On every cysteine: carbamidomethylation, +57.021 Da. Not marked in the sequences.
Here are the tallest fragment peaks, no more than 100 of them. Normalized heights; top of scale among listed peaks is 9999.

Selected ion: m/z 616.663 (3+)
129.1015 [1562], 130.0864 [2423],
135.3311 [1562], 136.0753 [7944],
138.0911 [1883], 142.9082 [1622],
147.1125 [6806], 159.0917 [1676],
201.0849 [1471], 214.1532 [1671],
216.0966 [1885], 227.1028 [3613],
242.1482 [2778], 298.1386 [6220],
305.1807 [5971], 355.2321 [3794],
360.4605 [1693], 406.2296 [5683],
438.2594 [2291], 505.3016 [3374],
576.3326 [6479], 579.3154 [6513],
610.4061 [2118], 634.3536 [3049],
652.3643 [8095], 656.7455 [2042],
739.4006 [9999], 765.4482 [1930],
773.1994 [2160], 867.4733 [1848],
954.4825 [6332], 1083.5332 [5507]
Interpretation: QLLPEAIESQYAVTSAK [firm]
Modified residues: none
Elemental formula: C82H134N20O28
Explained intensity: 79%
Protein match: beta-N-acetylhexosaminidase (Fjoh_2039, A5FIA4)
Order not shown by the fragments: Q1-L2, P4-A6, S9-Q10, S15-A16
Peak annotations:
y1: 147.1125
y3: 305.1807
y4: 406.2296
y5: 505.3016
y6: 576.3326
y7: 739.4006
y9: 954.4825
y10: 1083.5332
b2: 242.1482
b3: 355.2321
b6: 652.3643
b7: 765.4482
y1-H2O: 129.1015
y1-NH3: 130.0864
b6-H2O: 634.3536
a2: 214.1532
internal-EA: 201.0849
internal-SQ: 216.0966
internal-PE: 227.1028
internal-PEA: 298.1386
imm. Y: 136.0753

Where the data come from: Source species: Flavobacterium johnsoniae. Sample conditions: strain: CJ1827 (streptomycin-resistant derivative of ATCC 17061); material: cell lysate; medium: Casitone Yeast Extract (CYE); extract: anti-GFP co-immunoprecipitation after DSSO cross-linking. Peptides were generated by digestion with trypsin. Instrument | Q Exactive Plus. The peak lists were processed by MaxQuant, which moves fragments of known charge to their 1+ m/z.